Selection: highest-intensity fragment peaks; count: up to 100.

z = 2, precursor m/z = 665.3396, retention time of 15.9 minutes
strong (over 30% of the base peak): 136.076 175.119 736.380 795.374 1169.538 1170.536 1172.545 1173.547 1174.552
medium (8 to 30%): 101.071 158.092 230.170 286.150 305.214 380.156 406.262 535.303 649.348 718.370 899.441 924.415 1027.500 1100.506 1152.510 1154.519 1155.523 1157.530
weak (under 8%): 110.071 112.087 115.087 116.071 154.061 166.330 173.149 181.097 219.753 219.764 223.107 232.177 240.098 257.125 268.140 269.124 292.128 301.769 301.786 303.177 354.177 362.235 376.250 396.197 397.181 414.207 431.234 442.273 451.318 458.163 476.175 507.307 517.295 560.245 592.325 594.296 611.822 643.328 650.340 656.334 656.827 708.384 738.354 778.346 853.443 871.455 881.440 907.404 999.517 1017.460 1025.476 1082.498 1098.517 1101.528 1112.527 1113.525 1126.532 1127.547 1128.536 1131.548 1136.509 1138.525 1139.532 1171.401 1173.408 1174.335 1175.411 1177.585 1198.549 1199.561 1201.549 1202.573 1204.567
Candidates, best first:
  [TMTpro]-TEGGSYQQR [confident]
Monoisotopic mass: 1328.6645 Da
Mass error: +0.1 ppm
Explained intensity: 32%
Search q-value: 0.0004
Order taken from the database: none
Fragment ions:
| m/z | ion |
|---|---|
| 101.071 | Imm-Q |
| 112.087 | Imm-R-NH3 |
| 136.076 | Imm-Y |
| 158.092 | y1-NH3 |
| 175.119 | y1 |
| 286.150 | y2-NH3 |
| 303.177 | y2 |
| 305.214 | cleaved tag |
| 406.262 | b1 |
| 414.207 | y3-NH3 |
| 431.234 | y3 |
| 507.307 | a2 |
| 517.295 | b2-H2O |
| 535.303 | b2 |
| 592.325 | b3 |
| 594.296 | y4 |
| 649.348 | b4 |
| 656.334 | precursor-H2O++ |
| 656.827 | precursor-NH3++ |
| 708.384 | a5 |
| 718.370 | b5-H2O |
| 736.380 | b5 |
| 738.354 | y6 |
| 778.346 | y7-NH3 |
| 795.374 | y7 |
| 881.440 | b6-H2O |
| 899.441 | b6 |
| 924.415 | y8 |
| 1027.500 | b7 |
| 1138.525 | b8-NH3 |

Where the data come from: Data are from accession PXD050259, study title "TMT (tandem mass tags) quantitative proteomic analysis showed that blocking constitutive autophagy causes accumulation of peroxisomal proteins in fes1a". Origin (species): Arabidopsis thaliana. Protease for the digest: trypsin. Instrument and fragmentation method: Q Exactive HF, HCD.